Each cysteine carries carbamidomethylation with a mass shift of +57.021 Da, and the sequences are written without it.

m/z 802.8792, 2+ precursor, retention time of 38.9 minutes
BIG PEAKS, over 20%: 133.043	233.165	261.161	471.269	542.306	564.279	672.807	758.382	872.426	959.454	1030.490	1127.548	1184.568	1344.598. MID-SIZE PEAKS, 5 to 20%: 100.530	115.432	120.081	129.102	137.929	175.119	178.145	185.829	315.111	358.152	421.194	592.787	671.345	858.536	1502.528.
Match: LFCGPASNSEAPAAGR, firm
PTMs: only the fixed ones
Chemical formula: C67H105N21O23S
Calculated monoisotopic mass: 1603.7413 Da
Intensity explained: 89%
Protein: Fms-interacting protein (TGME49_229750, S8GB77)
Position in protein: 1153-1168
Organism: Toxoplasma gondii
Order not fixed by the main ion series: L1-F2, P12-G15
Peaks accounted for:
ion	m/z
y1	175.119
y5	471.269
y6	542.306
y7	671.345
y8	758.382
y9	872.426
y10	959.454
y11	1030.490
y12	1127.548
y12(2+)	564.279
y13	1184.568
y13(2+)	592.787
y14	1344.598
y14(2+)	672.807
b2	261.161
b3	421.194
a2	233.165
int(CGP)	315.111
F immonium	120.081
C(cam) immonium	133.043

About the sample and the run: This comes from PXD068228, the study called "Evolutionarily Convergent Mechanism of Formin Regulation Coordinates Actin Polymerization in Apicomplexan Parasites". The analysed material came from Toxoplasma gondii ME49. Experimental condition: strain: ME49; extract: in-gel tryptic digest. The digest was prepared with trypsin. These spectra were measured on Orbitrap Eclipse.